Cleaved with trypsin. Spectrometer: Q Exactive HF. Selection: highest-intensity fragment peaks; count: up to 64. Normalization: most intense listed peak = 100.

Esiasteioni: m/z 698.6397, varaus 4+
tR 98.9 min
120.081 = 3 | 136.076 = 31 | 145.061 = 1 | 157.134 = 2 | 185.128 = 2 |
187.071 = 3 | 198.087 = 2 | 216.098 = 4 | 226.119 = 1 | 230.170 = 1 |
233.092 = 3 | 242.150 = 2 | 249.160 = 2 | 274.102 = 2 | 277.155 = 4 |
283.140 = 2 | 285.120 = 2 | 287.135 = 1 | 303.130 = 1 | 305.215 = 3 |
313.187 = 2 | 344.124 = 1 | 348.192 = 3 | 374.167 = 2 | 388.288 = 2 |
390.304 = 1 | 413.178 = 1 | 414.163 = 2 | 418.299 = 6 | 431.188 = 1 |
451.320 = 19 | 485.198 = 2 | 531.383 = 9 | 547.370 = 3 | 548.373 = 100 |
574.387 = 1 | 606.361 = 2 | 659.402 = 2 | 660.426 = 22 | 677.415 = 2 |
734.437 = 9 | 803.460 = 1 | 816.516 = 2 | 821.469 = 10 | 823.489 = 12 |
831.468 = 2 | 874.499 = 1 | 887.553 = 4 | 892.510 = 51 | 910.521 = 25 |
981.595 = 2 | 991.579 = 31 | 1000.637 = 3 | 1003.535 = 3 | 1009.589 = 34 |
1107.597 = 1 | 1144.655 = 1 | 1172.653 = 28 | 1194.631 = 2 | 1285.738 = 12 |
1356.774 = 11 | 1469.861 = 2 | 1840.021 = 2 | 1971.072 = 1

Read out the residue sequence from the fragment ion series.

Precursor at m/z 698.6397 and 4+, hence neutral mass 2790.530 Da.

y ladder, starting at 19.018 for water plus a proton, read from the C-terminus:
y1 451.320: +432.302 = K(+304.21)
y2 548.373: +97.053 = P
y3 677.415: +129.042 = E
y4 734.437: +57.022 = G
y5 821.469: +87.032 = S
y6 892.510: +71.041 = A
y8 1107.597: +215.087 = a gap that may be N + T, or Q + S (this step gives no order)
y9 1194.631: +87.034 = S
Mass difference, last y ion to MH+: 1596.91 = residues left unassigned

b ions in order from the N-terminus, measured from a proton (1.007):
b1 418.299: +417.292 = L/I with the terminal +304.21
b2 531.383: +113.084 = L/I
b3 660.426: +129.043 = E
b4 823.489: +163.063 = Y
b5 910.521: +87.032 = S
b6 1009.589: +99.068 = V
b7 1172.653: +163.064 = Y
b8 1285.738: +113.085 = L/I
b9 1356.774: +71.036 = A
b10 1469.861: +113.087 = L/I
b ion 1971.072: +501.211 = residues left unassigned

Between the cleavages of b 1469.861 and y 1194.631, by the precursor mass: 128.05 = Q

These steps get as far as (+304.21)-LLEYSVYLALQS<215.087>ASGEPK(+304.21), leaving the gaps open. Any L could be I.

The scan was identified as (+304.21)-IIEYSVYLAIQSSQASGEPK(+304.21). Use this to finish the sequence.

215.087 = SQ (calculated 215.091)
The peptide's calculated mass is 2790.530 Da.

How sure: very high, 99%
Marked peaks:
* 136.08 = immonium Y
* 145.06 = int(SG)
* 157.13 = int(LA-CO)
* 185.13 = int(LA)
* 187.07 = int(GE)
* 198.09 = int(QS-H2O)
* 216.10 = int(QS)
* 242.15 = int(IQ)
* 249.16 = int(YL-CO)
* 274.10 = int(SGE)
* 277.16 = int(YL)
* 285.12 = int(QSS-H2O)
* 287.14 = int(SQA)
* 303.13 = int(QSS)
* 305.22 = intact tag
* 313.19 = int(AIQ)
* 348.19 = int(YLA)
* 374.17 = int(SSQA)
* 390.30 = a_1
* 418.30 = b_1
* 431.19 = int(QSSQ)
* 451.32 = y_1
* 531.38 = b_2
* 548.37 = y_2
* 659.40 = y_3-H2O
* 660.43 = b_3
* 677.42 = y_3
* 734.44 = y_4
* 803.46 = y_5-H2O
* 821.47 = y_5
* 823.49 = b_4
* 874.50 = y_6-H2O
* 892.51 = y_6
* 910.52 = b_5
* 981.60 = a_6
* 991.58 = b_6-H2O
* 1003.54 = y_7-NH3
* 1009.59 = b_6
* 1107.60 = y_8
* 1144.66 = a_7
* 1172.65 = b_7
* 1194.63 = y_9
* 1285.74 = b_8
* 1356.77 = b_9
* 1469.86 = b_10
* 1971.07 = b_15